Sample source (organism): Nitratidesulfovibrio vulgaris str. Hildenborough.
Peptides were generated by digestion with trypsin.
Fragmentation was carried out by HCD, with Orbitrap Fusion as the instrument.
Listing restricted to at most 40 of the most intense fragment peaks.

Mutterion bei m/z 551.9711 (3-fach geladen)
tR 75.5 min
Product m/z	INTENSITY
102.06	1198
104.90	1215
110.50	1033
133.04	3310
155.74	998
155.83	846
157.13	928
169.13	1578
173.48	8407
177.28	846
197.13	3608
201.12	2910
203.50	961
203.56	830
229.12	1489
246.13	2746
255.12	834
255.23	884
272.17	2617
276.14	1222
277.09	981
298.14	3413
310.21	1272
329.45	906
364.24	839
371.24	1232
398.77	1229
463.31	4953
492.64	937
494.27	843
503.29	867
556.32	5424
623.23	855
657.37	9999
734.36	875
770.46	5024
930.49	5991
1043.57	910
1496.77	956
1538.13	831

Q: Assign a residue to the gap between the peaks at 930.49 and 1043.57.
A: The residue mass of leucine or isoleucine (L/I) is 113.08, which matches the gap of 113.08.

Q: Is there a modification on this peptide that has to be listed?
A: Yes, report carbamidomethylation on C8.

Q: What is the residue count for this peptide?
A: Its length is 15 residues.

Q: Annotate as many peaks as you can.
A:
- 272.17: y2+ +PR
- 371.24: y3+ +V
- 556.32: y5+ +GQ
- 657.37: y6+ +T
- 770.46: y7+ +I
- 930.49: y8+ +C(cam)
- 1043.57: y9+ +I
- 229.12: b2+ +LD
- 298.14: b3-H2O+
- 494.27: b5-H2O+
- 201.12: a2+
- 169.13: int(VP-CO)
- 197.13: int(VP)
- 310.21: int(PVI)
- 133.04: C(cam) immonium

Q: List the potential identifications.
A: {"LDSVPVIC(cam)ITGQVPR": 0.99}
Further peaks fit a co-eluting peptide: HILVPTEEAC(cam)NELK, charge 3, m/z 551.62; its peaks: b3+ 364.24, b4+ 463.31, y4+ 503.29, y6+ 734.36